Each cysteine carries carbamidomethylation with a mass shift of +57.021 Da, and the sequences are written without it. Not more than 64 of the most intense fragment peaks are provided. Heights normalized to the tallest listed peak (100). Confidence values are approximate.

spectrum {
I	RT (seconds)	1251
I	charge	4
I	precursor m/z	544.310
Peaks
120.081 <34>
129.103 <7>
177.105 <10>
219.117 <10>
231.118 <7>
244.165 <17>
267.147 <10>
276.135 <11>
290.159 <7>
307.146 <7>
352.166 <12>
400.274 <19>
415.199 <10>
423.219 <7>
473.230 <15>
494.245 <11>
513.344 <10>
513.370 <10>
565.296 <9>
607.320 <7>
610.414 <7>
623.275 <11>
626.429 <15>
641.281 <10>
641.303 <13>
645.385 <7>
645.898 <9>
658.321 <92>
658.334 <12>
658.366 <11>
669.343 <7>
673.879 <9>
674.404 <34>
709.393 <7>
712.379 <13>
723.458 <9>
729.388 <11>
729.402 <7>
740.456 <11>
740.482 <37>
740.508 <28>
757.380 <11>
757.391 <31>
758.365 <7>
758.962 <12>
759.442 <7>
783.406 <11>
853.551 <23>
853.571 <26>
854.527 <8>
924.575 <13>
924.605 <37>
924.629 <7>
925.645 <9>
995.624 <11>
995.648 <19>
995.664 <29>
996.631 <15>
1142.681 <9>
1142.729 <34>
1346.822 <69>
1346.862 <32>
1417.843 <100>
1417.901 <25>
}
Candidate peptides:
#1 DKTGAANVAGFFAALNLLRPK (confidence 99%)
Formula: C99H160N28O27 | Share of listed intensity explained: 44% | Backbone bonds with an ion: 12 of 20 | Organism: Strongyloides stercoralis | Neutral mass: 2173.211 Da | Residues the ladder does not order: D1-A5, A6-N7, A9-G10, P20-K21
Fragment matches:
120.081  Imm-F
129.103  y1-H2O
244.165  y2
276.135  internal AGF
352.166  internal GFF
400.274  y3
473.230  b5
513.344  y4
626.429  y5
641.281  b7-NH3
645.385  y11^2
658.321  b7
723.458  y6-NH3
729.388  a8
740.482  y6
757.380  b8
758.962  y14^2
853.571  y7
924.605  y8
995.624  y9
1417.843  y13

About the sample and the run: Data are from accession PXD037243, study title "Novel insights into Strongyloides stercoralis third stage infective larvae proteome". Organism(s): Strongyloides stercoralis. Digestion protease: trypsin. Mass spectrometer used: TripleTOF 5600.